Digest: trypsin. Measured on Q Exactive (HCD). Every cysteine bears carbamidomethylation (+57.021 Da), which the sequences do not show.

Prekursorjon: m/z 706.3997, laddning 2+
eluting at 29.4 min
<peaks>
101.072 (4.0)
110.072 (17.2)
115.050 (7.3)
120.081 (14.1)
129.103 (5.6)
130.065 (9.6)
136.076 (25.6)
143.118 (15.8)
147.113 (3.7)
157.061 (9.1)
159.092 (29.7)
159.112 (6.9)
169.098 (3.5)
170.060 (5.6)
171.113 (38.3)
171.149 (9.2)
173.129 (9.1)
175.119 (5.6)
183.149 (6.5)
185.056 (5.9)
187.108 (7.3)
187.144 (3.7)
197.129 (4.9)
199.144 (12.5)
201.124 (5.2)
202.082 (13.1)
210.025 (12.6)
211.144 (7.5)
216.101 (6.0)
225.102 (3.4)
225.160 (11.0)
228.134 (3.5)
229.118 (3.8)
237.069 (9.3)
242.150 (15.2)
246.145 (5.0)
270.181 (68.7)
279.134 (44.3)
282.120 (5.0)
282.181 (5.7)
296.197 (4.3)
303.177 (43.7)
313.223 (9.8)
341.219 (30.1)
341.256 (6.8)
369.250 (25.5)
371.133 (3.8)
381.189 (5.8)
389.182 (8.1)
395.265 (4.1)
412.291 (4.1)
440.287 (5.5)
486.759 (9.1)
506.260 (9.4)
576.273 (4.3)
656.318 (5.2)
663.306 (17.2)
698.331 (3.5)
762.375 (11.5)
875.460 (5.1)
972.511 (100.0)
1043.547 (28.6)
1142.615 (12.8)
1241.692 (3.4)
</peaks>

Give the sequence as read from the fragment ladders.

A precursor at m/z 706.3997 with charge 2+ means a neutral mass of 1410.785 Da.

y series, read from the C-terminus, starting from water plus a proton (19.018):
y1 175.119: +156.101 = R
y2 303.177: +128.058 = Q
y 576.273: +273.096 = a gap (could be C(+57.02) + L/I, or S + W, in either order)
y 663.306: +87.033 = S
y 762.375: +99.069 = V
y 875.460: +113.085 = L/I
y 972.511: +97.051 = P
y 1043.547: +71.036 = A
y 1142.615: +99.068 = V
y 1241.692: +99.077 = V
Subtracting the last y ion from MH+: 170.10 = a gap (could be A + V, or G + L/I, in either order)

b ions: N-terminus first, starting mass one proton (1.007):
b2 171.113: +170.106 = a gap (could be A + V, or G + L/I, in either order)
b3 270.181: +99.068 = V
b4 369.250: +99.069 = V
b5 440.287: +71.037 = A

Putting the steps together: {170.106}VVAPLVS{273.096}QR. This is not a full sequence. Any L could be I.

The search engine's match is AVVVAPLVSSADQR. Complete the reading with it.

The gap of 170.106 is AV, calculated 170.106.
The gap of 273.096 is SAD, calculated 273.096.
Whole peptide: calculated 1410.783 Da, measured 1410.785.

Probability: 0.99
Peak annotations: 175.119 -> y1; 303.177 -> y2; 576.273 -> y5; 663.306 -> y6; 762.375 -> y7; 875.460 -> y8; 972.511 -> y9; 486.759 -> y9++; 1043.547 -> y10; 1142.615 -> y11; 1241.692 -> y12; 171.113 -> b2; 270.181 -> b3; 369.250 -> b4; 440.287 -> b5; 143.118 -> a2; 341.256 -> a4; 412.291 -> a5; 159.112 -> int VS-CO; 169.098 -> int AP; 171.149 -> int VV-CO; 183.149 -> int PL-CO; 187.108 -> int VS; 199.144 -> int VV; 211.144 -> int PL; 282.181 -> int APL; 101.072 -> Imm-Q